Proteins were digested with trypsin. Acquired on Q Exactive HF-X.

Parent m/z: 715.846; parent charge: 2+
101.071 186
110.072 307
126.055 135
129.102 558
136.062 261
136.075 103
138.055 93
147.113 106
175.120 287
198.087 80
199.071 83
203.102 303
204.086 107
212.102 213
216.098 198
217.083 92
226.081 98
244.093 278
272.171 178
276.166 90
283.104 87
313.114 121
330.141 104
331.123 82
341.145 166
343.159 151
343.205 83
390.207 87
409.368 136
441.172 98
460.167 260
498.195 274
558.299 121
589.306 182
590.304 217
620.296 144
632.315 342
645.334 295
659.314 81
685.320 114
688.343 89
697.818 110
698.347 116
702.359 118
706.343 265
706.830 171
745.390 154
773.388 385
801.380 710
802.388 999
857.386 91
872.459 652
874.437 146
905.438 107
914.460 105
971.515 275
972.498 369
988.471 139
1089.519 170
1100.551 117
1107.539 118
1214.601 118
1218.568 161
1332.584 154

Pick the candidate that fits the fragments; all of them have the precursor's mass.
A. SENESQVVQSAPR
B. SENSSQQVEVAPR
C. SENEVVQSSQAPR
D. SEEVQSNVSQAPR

(C)
How many b and y ions match? 10 for A, 7 for B, 13 for C and 6 for D.

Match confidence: almost certain, 99%
Ions assigned:
101.071  imm. Q
175.120  y1
199.071  b2-H2O
217.083  b2
272.171  y2
313.114  b3-H2O
331.123  b3
343.159  int(NEV)
343.205  y3
460.167  b4
558.299  y5
645.334  y6
706.830  prec-H2O(2+)
773.388  y7
872.459  y8
971.515  y9
1100.551  y10
1214.601  y11
Probable co-eluting peptide: QSNQGIPDAQTNR, 2+, precursor 714.85. Ions: b2 216.098, b3 330.141, y3 390.207, y5 589.306, y7 801.380, y8 914.460